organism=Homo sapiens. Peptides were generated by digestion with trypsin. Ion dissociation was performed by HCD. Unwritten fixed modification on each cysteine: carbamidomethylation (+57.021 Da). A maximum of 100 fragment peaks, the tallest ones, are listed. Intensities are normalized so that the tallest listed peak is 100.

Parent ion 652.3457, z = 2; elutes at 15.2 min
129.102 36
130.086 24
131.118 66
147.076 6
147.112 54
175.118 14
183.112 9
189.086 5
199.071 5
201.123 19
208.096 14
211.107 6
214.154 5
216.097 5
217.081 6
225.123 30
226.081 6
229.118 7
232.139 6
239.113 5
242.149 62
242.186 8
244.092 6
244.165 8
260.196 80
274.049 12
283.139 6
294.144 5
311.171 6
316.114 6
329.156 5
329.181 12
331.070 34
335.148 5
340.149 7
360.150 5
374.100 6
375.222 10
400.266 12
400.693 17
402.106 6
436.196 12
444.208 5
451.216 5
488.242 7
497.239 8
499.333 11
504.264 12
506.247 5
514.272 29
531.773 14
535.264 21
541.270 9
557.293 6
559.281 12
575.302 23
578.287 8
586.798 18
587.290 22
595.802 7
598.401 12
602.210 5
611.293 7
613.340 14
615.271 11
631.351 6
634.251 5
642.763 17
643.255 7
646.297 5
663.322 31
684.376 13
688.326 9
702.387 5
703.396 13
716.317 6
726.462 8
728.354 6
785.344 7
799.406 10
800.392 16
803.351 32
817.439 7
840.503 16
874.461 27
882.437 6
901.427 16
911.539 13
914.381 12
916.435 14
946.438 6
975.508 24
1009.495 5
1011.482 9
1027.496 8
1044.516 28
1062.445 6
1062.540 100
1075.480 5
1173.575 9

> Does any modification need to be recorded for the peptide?
None.

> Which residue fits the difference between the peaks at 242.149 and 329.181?
Between the peaks lies a gap of 87.032, matching serine (S), for which the residue mass is 87.032.

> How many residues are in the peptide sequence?
Peptide length = 12 residues.

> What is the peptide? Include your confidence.
1) LQSTGNKAEDIK, 0.99

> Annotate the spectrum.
[(129.102, "y(1)-18"), (130.086, "y(1)-17"), (147.112, "y(1)"), (189.086, "int. ST"), (201.123, "int. DI-28"), (214.154, "a(2)"), (216.097, "int. QS"), (225.123, "b(2)-17"), (229.118, "int. DI"), (242.149, "b(2)"), (242.186, "y(2)-18"), (260.196, "y(2)"), (311.171, "b(3)-18"), (316.114, "int. AED"), (329.181, "b(3)"), (360.150, "int. STGN"), (375.222, "y(3)"), (444.208, "int. KAED"), (504.264, "y(4)"), (531.773, "y(10)(2+)"), (557.293, "y(5)-18"), (575.302, "y(5)"), (586.798, "y(11)-18(2+)"), (587.290, "y(11)-17(2+)"), (595.802, "y(11)(2+)"), (703.396, "y(6)"), (817.439, "y(7)"), (874.461, "y(8)"), (975.508, "y(9)"), (1062.540, "y(10)"), (1173.575, "y(11)-17")]

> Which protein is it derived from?
Zinc finger RNA-binding protein (ZFR, Q96KR1), residues 510 to 521.